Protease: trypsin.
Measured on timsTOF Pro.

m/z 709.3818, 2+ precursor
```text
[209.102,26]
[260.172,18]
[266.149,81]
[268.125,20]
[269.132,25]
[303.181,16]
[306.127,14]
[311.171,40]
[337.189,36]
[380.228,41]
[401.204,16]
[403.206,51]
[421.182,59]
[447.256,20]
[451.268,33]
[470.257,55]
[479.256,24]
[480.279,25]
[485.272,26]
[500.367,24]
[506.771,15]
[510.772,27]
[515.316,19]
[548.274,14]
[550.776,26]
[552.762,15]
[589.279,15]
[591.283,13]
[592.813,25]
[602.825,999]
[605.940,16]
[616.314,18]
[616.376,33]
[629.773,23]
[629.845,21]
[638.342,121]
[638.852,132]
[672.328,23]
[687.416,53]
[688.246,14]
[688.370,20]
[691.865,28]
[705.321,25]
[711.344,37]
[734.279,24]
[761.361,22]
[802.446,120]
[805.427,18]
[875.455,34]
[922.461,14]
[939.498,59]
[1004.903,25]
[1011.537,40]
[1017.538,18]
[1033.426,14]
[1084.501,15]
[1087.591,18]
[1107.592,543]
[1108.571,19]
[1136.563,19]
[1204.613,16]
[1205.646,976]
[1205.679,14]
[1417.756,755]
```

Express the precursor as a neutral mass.
By the relation M = (m/z − 1.00728) × 2, M is 1416.749 Da.

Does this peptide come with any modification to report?
The answer is no.

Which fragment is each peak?
y2 +QR (303.181); y5 +TLV (616.376); y6 +A (687.416); y7 +D (802.446); y8 +H (939.498); y8(2+) (470.257); y10 +PA (1107.592); y11(2+) +P (602.825); y12(2+) +A (638.342); b4 (311.171); b6 +PA (479.256); b7 +H (616.314); y8-17 (922.461); a6 (451.268); precursor (1417.756); int. AH (209.102); int. APP (266.149); int. AAPP (337.189); int. DATL (401.204); int. PPAH (403.206); int. PAHD (421.182)

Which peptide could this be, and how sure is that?
1. AAAPPAHDATLVQR - 99%